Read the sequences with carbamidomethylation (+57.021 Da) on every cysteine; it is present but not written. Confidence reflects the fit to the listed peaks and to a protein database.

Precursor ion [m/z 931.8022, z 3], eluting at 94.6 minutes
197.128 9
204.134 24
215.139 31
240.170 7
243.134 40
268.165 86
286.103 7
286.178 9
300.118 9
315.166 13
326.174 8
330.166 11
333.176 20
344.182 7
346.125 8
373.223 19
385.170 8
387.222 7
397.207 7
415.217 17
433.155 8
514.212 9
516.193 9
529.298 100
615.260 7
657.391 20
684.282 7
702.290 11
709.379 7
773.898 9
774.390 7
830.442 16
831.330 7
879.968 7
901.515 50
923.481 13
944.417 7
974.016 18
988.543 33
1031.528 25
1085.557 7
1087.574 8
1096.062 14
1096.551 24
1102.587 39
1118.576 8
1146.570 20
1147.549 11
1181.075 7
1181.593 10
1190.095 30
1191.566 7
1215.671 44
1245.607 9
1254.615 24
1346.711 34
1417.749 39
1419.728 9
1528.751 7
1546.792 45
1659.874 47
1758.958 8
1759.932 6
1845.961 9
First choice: ATIESTEDTSVIEAMLNSPFKPVEGK
Estimated confidence: 99%
Modified residues: none; Share of listed intensity explained: 83%; Measured neutral mass: 2792.385 Da; Residues whose order the peaks leave open: A1-I3, T6-E7, P19-F20, P22-V23, G25-K26
Peak identities:
529.298,y5
268.165,b3-H2O
901.515,y8
1659.874,y15
1546.792,y14
1215.671,y11
243.134,internal IE
1102.587,y10
1417.749,y13
1346.711,y12
988.543,y9
215.139,internal TI
1190.095,y22++
1031.528,y19++
1254.615,y23++
204.134,y2
1146.570,y21++
333.176,y3
657.391,y6
373.223,internal PFK
974.016,y18++
415.217,b4
830.442,y15++
315.166,y3-H2O
923.481,y17++
330.166,internal IES
1845.961,y17
1245.607,y23-H2O++
286.178,b3
773.898,y14++
197.128,internal PV
433.155,internal STED
1758.958,y16
346.125,internal TED
879.968,y16++
344.182,internal TIE
1181.075,y22-H2O++
709.379,y13++
397.207,b4-H2O
1085.557,y10-NH3
387.222,a4

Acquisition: Cleaved with trypsin. Mass spectrometer: Q Exactive HF.